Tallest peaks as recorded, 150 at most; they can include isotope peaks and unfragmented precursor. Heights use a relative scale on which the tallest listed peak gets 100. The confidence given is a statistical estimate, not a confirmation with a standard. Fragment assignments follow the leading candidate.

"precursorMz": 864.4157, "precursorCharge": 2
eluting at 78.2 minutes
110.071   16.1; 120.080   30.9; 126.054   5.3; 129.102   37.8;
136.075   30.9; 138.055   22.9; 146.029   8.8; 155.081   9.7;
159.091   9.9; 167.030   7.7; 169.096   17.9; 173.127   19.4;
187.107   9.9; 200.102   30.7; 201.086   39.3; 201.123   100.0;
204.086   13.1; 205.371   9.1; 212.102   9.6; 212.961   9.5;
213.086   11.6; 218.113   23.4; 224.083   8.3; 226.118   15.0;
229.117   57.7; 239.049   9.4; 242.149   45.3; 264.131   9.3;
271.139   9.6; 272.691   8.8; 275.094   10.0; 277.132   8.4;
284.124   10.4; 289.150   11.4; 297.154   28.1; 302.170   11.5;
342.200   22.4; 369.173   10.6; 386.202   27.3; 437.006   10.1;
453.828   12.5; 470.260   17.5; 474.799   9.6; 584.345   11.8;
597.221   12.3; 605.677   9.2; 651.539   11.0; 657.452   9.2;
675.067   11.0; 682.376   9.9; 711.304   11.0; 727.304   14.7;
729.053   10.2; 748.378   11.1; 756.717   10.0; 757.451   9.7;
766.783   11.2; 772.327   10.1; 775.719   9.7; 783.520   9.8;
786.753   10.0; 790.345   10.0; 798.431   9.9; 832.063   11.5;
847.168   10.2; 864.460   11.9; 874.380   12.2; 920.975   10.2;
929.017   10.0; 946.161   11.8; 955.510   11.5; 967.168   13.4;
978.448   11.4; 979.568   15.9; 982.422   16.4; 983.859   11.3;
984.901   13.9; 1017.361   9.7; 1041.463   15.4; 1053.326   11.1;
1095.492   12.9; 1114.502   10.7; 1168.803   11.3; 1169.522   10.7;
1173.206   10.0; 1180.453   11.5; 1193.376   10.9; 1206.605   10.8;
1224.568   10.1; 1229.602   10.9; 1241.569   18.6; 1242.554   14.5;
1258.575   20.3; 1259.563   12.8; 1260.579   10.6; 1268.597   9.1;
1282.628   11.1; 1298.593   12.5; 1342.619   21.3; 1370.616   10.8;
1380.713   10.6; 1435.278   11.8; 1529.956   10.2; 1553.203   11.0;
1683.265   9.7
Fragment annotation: 218.113 is y_2 | 289.150 is y_3 | 386.202 is y_4 | 982.422 is y_9 | 1095.492 is y_10 | 1258.575 is y_11 | 229.117 is b_2 | 342.200 is b_3 | 470.260 is b_4 | 1241.569 is b_10 | 1342.619 is b_11 | 200.102 is y_2-H2O | 201.086 is y_2-NH3 | 271.139 is y_3-H2O | 369.173 is y_4-NH3 | 1224.568 is b_10-NH3 | 201.123 is a_2 | 297.154 is internal-PAQ | 110.071 is immonium H | 136.075 is immonium Y
Assignment: DILQYIQDHDTPAQA
Match probability: 99%
PTMs: none; Formula: C75H114N20O27; Monoisotopic mass: 1726.8162 Da; Precursor error: +0.4 ppm; Explained intensity: 34%; Cleavages seen: 9 of 14; Protein: HCLS1-binding protein 3 (HS1BP3, Q53T59); Species: Homo sapiens

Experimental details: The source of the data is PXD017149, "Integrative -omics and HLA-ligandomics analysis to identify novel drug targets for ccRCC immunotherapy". Organism of origin: Homo sapiens. Sample conditions: material: tumor tissue; clinical group: clear cell renal cell carcinoma; extract: HLA class II peptides (Tü39 and L243 immunoprecipitation). No protease step here; the peptides were measured undigested. Note that the data were acquired on LTQ Orbitrap with HCD fragmentation.